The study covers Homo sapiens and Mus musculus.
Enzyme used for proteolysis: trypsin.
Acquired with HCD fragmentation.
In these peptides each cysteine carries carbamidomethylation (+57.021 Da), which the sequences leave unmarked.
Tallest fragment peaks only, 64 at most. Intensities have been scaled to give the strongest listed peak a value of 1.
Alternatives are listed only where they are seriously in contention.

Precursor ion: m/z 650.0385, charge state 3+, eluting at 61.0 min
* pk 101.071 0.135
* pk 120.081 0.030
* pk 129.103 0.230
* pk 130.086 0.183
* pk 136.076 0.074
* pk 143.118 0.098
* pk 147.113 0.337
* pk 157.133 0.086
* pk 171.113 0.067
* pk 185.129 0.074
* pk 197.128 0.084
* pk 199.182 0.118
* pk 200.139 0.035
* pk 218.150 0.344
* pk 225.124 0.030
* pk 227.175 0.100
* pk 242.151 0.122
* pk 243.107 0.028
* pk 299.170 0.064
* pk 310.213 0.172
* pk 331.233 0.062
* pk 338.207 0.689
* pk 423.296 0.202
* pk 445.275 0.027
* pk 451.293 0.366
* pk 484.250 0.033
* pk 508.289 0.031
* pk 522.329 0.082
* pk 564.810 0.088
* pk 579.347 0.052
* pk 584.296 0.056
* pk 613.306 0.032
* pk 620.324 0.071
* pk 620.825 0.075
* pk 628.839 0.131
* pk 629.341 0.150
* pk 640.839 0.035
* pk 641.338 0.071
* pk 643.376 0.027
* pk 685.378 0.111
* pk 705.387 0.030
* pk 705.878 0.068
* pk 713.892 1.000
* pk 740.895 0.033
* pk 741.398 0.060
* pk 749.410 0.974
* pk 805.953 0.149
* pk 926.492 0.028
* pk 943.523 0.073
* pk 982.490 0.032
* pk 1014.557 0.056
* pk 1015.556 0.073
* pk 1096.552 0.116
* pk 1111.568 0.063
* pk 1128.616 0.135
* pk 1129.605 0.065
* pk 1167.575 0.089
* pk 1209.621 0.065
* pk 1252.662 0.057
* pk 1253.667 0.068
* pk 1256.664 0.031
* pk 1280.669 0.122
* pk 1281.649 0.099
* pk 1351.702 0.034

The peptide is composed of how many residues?
19 residues in total.

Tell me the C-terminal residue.
Lysine (K).

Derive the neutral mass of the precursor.
M = (m/z − 1.00728) × 3 = 1947.094 Da.

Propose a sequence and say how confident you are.
(pyro)-QLLLAGLQNAGRSPTNLAK
Confidence: 99%
Lower-ranked matches: none close

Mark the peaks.
mz,ion
101.071,immonium Q
129.103,y1-18
130.086,y1-17
143.118,GL-28 internal
147.113,y1
157.133,LA-28 internal
171.113,GL internal
185.129,LA internal
197.128,a2
199.182,LL-28 internal
200.139,y2-18
218.150,y2
225.124,b2
227.175,LL internal
242.151,LQ internal
243.107,QN internal
299.170,GLQ internal
310.213,a3
331.233,y3
338.207,b3
423.296,a4
445.275,y4
451.293,b4
522.329,b5
564.810,y11^2+
579.347,b6
620.324,y12-17^2+
620.825,y12-17^2+ 13C
628.839,y12^2+
629.341,y12^2+ 13C
643.376,y6
685.378,y13^2+
705.387,y14-17^2+
713.892,y14^2+
740.895,y15-17^2+
749.410,y15^2+
805.953,y16^2+
943.523,y9
1014.557,y10
1128.616,y11
1256.664,y12

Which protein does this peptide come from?
Gag-Pol polyprotein (gag-pro-pol, G4V4Z1, Mus musculus), residues 333 to 351; the same sequence is also encoded elsewhere (other genes: 13).

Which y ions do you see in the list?
y1, y2, y3, y4, y6, y9, y10, y11, y12, y13, y14, y15 and y16.